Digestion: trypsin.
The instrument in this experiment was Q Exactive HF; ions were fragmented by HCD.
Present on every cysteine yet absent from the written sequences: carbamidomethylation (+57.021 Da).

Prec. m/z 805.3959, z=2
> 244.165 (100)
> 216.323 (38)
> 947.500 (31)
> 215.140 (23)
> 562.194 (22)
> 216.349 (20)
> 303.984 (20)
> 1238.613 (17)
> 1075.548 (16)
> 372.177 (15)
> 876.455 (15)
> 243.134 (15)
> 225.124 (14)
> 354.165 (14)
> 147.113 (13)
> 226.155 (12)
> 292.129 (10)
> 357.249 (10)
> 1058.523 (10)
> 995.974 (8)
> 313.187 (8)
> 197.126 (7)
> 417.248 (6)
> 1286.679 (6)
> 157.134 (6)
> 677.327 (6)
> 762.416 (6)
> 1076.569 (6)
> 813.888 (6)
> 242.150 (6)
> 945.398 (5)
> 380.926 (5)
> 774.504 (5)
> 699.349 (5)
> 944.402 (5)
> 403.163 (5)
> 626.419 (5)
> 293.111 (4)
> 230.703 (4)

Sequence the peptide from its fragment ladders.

The 2+ precursor at m/z 805.3959 corresponds to a neutral mass of 1608.777 Da.

y series (read from the C-terminus; start 19.018, water plus a proton):
y1 147.113: +128.095 = K
y2 244.165: +97.052 = P
y3 357.249: +113.084 = L/I
y(n) 762.416: +405.167 = a stretch that the mass alone does not identify
y(n) 876.455: +114.039 = N
y(n) 947.500: +71.045 = A
y(n) 1075.548: +128.048 = Q
y(n) 1238.613: +163.065 = Y
Mass difference, last y ion to MH+: 371.17 = a stretch that the mass alone does not identify

The b series goes from the N-terminus, and its starting value is a proton (1.007):
b2 243.134: +242.127 = a gap (could be E + L/I, or K + N, in either order)
b3 372.177: +129.043 = E

Putting the steps together: <242.127>EYQAN<405.167>LPK. This is not a full sequence. L stands for leucine or isoleucine, which have the same mass.

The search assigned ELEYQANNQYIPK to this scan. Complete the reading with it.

EL accounts for the 242.127 gap (calc. 242.127).
NQY accounts for the 405.167 gap (calc. 405.165).
Its calculated mass is 1608.778 Da, and the precursor gives 1608.777.

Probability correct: 0.99
Assignments: 147.113 y1, 244.165 y2, 357.249 y3, 762.416 y6, 876.455 y7, 947.500 y8, 1075.548 y9, 1238.613 y10, 243.134 b2, 372.177 b3, 226.155 y2-18, 1058.523 y9-17, 225.124 b2-18, 354.165 b3-18, 944.402 b8-18, 945.398 b8-17, 215.140 a2, 292.129 internal-YQ, 293.111 internal-EY